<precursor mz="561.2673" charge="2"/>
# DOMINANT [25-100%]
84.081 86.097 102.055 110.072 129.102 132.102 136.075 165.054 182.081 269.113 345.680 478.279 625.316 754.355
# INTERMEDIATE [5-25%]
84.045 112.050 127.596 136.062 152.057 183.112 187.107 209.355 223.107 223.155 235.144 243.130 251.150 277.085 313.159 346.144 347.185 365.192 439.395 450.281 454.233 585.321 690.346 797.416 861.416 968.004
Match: HINLM[Oxidation]EVSY
Certainty: 0.99
Chemical formula: C49H76N12O16S | Backbone bonds with an ion: 7 of 8 | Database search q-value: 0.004 | Source protein: Phosphatidylinositol 3,4,5-trisphosphate-dependent Rac exchanger 1 protein (PREX1, Q8TCU6) | Species: Homo sapiens | Measured neutral mass: 1120.520 Da | Residues the ladder does not order: H1-I2
Annotated peaks: y1 = 182.081; y2 = 269.113; b2 = 251.150; b3 = 365.192; b4 = 478.279; b5 = 625.316; b5^2 = 313.159; b6 = 754.355; b3-H2O = 347.185; a2 = 223.155; a4 = 450.281; internal VS = 187.107; internal M[Oxidation]E = 277.085; Imm-E-H2O = 84.045; Imm-L/I = 86.097; Imm-E = 102.055; Imm-H = 110.072; Imm-Y = 136.075

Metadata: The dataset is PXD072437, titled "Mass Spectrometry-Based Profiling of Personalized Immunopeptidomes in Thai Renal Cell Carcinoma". Sample: Homo sapiens. Sample details: material: kidney tumour tissue; clinical group: renal cell carcinoma; extract: HLA class I immunopeptides (W6/32 immunoprecipitation); fraction: 5. The peptides were measured without protease digestion. Analysis was carried out on Q Exactive HF.